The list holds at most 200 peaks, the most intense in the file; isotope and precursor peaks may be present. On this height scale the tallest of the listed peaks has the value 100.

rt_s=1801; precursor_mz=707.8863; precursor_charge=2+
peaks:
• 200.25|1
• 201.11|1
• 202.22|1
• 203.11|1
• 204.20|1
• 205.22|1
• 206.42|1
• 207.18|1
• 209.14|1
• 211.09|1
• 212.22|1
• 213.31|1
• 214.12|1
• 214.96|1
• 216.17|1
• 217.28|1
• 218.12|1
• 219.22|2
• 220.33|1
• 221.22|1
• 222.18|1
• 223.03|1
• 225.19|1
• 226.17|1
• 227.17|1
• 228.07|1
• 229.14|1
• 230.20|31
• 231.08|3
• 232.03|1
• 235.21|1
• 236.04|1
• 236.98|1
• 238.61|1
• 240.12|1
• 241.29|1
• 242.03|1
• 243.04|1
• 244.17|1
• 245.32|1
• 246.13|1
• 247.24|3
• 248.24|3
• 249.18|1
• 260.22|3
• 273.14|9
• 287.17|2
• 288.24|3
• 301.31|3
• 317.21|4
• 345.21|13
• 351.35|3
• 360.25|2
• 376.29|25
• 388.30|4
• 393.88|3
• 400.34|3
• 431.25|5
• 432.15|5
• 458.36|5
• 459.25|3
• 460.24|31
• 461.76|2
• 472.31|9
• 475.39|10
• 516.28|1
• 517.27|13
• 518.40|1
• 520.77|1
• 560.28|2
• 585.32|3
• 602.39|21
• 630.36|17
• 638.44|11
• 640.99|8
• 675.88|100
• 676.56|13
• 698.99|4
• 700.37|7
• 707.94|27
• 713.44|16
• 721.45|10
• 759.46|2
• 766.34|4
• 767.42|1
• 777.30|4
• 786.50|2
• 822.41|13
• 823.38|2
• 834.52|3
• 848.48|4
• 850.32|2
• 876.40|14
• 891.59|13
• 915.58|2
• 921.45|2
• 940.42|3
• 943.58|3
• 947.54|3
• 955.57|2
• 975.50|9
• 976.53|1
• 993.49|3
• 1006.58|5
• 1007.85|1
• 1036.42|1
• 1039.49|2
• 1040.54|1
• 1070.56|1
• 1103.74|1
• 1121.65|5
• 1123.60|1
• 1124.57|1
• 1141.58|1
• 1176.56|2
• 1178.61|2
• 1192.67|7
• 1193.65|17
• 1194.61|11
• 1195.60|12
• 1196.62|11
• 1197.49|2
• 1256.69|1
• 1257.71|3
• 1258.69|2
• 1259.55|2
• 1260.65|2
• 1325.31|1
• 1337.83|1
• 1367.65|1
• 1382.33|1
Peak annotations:
376.29 y1 +K[TMT6plex]
475.39 y2 +V
638.44 y3 +Y
345.21 b1 +[TMT6plex]-D
460.24 b2 +D
517.27 b3 +G
630.36 b4 +L
777.30 b5 +M[Oxidation]
940.42 b6 +Y
458.36 y2-NH3
317.21 a1
432.15 a2
602.39 a4
698.99 prec-H2O 2+
518.40 b3 isotope
Assignment: [TMT6plex]-DDGLM[Oxidation]YVK[TMT6plex] - 0.99
Mods: a TMT 6/10/11-plex tag on the N-terminus, oxidation on M5 and a TMT 6/10/11-plex tag on K8; Bonds covered: 7 of 7; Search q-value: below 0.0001; Taxon: Mus musculus; Observed mass: 1413.758 Da; Order taken from the database: none

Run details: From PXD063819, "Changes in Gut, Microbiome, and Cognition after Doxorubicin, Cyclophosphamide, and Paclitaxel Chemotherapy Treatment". This sample is of Mus musculus origin. Cleavage enzyme: trypsin. Measured on Orbitrap Eclipse. Fragment masses are of low resolution, good to about 0.5 m/z.